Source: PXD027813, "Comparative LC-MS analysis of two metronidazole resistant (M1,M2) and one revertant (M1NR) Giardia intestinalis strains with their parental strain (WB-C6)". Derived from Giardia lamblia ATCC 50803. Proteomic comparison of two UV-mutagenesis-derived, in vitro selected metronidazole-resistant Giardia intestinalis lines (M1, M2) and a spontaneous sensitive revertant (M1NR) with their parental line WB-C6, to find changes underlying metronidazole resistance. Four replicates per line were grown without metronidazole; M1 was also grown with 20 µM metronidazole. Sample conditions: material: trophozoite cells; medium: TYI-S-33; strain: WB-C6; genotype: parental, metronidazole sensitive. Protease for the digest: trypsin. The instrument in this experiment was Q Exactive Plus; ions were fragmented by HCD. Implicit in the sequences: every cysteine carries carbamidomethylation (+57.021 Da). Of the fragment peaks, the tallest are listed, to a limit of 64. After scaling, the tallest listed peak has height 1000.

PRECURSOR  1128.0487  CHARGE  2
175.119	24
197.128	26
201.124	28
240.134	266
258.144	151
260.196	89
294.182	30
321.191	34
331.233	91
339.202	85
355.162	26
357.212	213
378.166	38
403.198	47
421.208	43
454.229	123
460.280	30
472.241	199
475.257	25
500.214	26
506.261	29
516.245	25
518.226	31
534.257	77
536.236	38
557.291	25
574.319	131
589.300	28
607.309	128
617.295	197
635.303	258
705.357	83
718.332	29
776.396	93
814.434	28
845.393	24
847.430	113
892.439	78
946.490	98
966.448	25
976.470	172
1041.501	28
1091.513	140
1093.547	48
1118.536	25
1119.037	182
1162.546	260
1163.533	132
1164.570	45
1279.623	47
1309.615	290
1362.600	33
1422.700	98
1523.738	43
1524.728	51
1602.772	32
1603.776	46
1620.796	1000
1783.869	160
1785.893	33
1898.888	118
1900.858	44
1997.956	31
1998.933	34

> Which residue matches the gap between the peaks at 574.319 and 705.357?
Gap 131.038: methionine (M), residue mass 131.040.

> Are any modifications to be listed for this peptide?
No modification to report.

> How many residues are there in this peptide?
Its length is 20 residues.

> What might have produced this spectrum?
EKVDYPTLFADEAAMNEALK
Confidence: almost certain

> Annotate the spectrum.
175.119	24 [n/a]
197.128	26 [n/a]
201.124	28 [n/a]
240.134	266 [b2-H2O]
258.144	151 [b2]
260.196	89 [y2]
294.182	30 [n/a]
321.191	34 [n/a]
331.233	91 [y3]
339.202	85 [b3-H2O]
355.162	26 [n/a]
357.212	213 [b3]
378.166	38 [VDY internal]
403.198	47 [n/a]
421.208	43 [n/a]
454.229	123 [b4-H2O]
460.280	30 [y4]
472.241	199 [b4]
475.257	25 [YPTL internal]
500.214	26 [n/a]
506.261	29 [KVDY internal]
516.245	25 [n/a]
518.226	31 [n/a]
534.257	77 [n/a]
536.236	38 [n/a]
557.291	25 [y5-NH3]
574.319	131 [y5]
589.300	28 [n/a]
607.309	128 [a5]
617.295	197 [b5-H2O]
635.303	258 [b5]
705.357	83 [y6]
718.332	29 [n/a]
776.396	93 [y7]
814.434	28 [n/a]
845.393	24 [n/a]
847.430	113 [y8]
892.439	78 [y16++]
946.490	98 [b8]
966.448	25 [n/a]
976.470	172 [y9]
1041.501	28 [n/a]
1091.513	140 [y10]
1093.547	48 [b9]
1118.536	25 [n/a]
1119.037	182 [parent-H2O++]
1162.546	260 [y11]
1163.533	132 [n/a]
1164.570	45 [n/a]
1279.623	47 [b11]
1309.615	290 [y12]
1362.600	33 [n/a]
1422.700	98 [y13]
1523.738	43 [y14]
1524.728	51 [n/a]
1602.772	32 [y15-H2O]
1603.776	46 [y15-NH3]
1620.796	1000 [y15]
1783.869	160 [y16]
1785.893	33 [n/a]
1898.888	118 [y17]
1900.858	44 [n/a]
1997.956	31 [y18]
1998.933	34 [n/a]